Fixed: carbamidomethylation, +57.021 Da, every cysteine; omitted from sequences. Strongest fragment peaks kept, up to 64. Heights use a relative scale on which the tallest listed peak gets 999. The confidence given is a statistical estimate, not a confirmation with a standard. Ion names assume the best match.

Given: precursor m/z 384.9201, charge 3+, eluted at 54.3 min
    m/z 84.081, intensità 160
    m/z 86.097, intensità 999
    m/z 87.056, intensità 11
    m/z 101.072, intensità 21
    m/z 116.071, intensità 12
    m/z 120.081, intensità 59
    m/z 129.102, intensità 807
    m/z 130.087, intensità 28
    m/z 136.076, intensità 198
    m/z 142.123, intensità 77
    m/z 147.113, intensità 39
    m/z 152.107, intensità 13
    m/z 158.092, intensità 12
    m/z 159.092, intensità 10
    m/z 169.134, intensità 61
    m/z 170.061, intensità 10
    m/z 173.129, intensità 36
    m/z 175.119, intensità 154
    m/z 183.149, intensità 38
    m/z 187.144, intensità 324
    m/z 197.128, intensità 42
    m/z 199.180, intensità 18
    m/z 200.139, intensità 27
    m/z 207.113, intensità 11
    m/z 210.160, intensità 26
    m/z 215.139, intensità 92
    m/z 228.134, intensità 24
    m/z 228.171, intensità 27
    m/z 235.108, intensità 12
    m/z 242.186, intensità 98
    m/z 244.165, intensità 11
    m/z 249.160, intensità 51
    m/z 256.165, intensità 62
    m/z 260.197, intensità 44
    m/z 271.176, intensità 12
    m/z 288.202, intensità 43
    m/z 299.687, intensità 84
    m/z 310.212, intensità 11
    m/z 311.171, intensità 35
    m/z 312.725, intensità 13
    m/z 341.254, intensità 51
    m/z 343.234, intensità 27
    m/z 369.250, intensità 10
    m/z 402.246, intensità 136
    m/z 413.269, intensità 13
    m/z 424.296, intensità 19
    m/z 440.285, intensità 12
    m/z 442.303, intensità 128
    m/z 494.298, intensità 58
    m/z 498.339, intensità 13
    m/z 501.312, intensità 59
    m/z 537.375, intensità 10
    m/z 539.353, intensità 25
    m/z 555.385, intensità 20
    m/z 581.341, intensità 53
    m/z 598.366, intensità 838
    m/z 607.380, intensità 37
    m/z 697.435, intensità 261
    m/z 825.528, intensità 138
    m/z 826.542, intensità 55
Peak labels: 175.119 = y1 | 288.202 = y2 | 402.246 = y3 | 501.312 = y4 | 598.366 = y5 | 299.687 = y5++ | 697.435 = y6 | 825.528 = y7 | 413.269 = y7++ | 215.139 = b2 | 555.385 = b5 | 158.092 = y1-NH3 | 271.176 = y2-NH3 | 581.341 = y5-NH3 | 197.128 = b2-H2O | 310.212 = b3-H2O | 537.375 = b5-H2O | 187.144 = a2 | 200.139 = int. NL-CO | 228.134 = int. NL | 228.171 = int. KV | 242.186 = int. LK | 311.171 = int. PVN | 341.254 = int. LKV | 343.234 = int. TLK | 442.303 = int. TLKV | 84.081 = K-NH3 immonium | 86.097 = L/I immonium | 87.056 = N immonium
What it could be:
* ITLKVPVNLR 99%
Mods: none
Formula: C53H97N15O13
Explained intensity: 67%
Bond coverage: 8 of 9
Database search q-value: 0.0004
Protein match: Heat shock 70 kDa protein (DPMN_116257, A0A9D4KMT0)
Location: 318-327
Measured neutral mass: 1151.738 Da

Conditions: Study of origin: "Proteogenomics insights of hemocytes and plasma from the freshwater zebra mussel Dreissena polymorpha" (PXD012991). Organism of origin: Dreissena polymorpha. Proteolysis was carried out with trypsin. Acquired on Q Exactive.